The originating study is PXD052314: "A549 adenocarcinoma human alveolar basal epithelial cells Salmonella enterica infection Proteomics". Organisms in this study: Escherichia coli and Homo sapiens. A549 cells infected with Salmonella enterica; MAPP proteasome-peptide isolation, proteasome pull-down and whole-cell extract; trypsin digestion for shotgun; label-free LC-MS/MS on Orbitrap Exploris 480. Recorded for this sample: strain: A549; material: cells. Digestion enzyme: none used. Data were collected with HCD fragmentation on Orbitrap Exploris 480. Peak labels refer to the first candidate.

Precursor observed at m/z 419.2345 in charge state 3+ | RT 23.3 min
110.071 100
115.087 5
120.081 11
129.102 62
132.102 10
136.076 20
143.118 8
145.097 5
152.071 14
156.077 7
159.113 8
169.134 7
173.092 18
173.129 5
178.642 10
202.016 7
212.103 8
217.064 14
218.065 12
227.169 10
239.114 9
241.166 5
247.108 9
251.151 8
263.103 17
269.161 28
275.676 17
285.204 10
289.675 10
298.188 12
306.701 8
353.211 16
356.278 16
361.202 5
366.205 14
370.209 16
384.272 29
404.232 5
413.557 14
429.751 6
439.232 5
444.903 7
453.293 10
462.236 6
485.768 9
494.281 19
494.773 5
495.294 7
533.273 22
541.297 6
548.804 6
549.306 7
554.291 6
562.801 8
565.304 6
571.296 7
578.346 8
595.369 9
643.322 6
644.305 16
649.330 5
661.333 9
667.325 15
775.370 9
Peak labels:
110.071: H immonium
384.272: b(3)
269.161: y(2)
533.273: y(4)
136.076: Y immonium
370.209: y(3)
644.305: y(5)-NH3
356.278: a(3)
353.211: b(6)-H2O^2+
413.557: precursor-NH3^3+
298.188: b(5)^2+
285.204: b(2)
132.102: y(1)
289.675: b(5)-NH3^2+
239.114: internal-TH
661.333: y(5)
595.369: b(5)
775.370: y(6)
212.103: internal-PN
251.151: y(2)-H2O
562.801: b(9)^2+
578.346: b(5)-NH3
541.297: y(9)-H2O^2+
643.322: y(5)-H2O
554.291: b(9)-NH3^2+
241.166: b(4)^2+
439.232: internal-VPNQ
Top candidate: RKVPNQYTHL, probability 99%
Modified residues: none; Elemental formula: C56H90N18O15; Calculated mass: 1254.6833 Da; Precursor error: -1.3 ppm; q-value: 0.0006; Protein: Rab3 GTPase-activating protein catalytic subunit (RAB3GAP1, Q15042); Neutral mass: 1254.682 Da; Residues the ladder does not order: R1-K2